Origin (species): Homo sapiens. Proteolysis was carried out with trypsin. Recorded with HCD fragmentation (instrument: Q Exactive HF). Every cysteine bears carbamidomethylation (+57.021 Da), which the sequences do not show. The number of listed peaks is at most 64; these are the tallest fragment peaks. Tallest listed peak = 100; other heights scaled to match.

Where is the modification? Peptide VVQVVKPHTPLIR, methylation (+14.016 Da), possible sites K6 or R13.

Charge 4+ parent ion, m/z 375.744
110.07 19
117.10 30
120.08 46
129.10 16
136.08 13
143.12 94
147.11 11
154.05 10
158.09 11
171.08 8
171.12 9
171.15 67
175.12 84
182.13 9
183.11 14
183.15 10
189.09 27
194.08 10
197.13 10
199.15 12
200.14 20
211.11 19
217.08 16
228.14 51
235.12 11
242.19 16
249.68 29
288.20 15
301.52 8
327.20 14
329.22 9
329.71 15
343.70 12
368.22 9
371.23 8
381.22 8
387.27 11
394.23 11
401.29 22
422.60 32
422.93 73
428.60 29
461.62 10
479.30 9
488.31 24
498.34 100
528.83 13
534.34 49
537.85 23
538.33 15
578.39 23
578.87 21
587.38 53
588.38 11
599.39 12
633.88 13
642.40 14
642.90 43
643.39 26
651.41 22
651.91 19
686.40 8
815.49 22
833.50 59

A modification at K6 accounts for y1 at 175.12, y4 at 498.34 and y7 at 833.50, whereas one at R13 does not. It sits on K6: VVQVVK[+14.0157]PHTPLIR.

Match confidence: 0.90
Peak annotations:
498.34,y4
175.12,y1
171.15,a2
833.50,y7
587.38,y10^2+
228.14,int(VQ)
642.90,y11-NH3^2+
249.68,y4^2+
488.31,y8^2+
537.85,y9^2+
815.49,y7-H2O
401.29,y3
651.41,y11^2+
578.87,y10-NH3^2+
200.14,int(VQ-CO)
110.07,imm. H
242.19,int(VK[+14.0157])
288.20,y2
327.20,b3
642.40,y11-H2O^2+
528.83,y9-H2O^2+
199.15,b2
599.39,y5
235.12,int(PH)
158.09,y1-NH3
479.30,y8-H2O^2+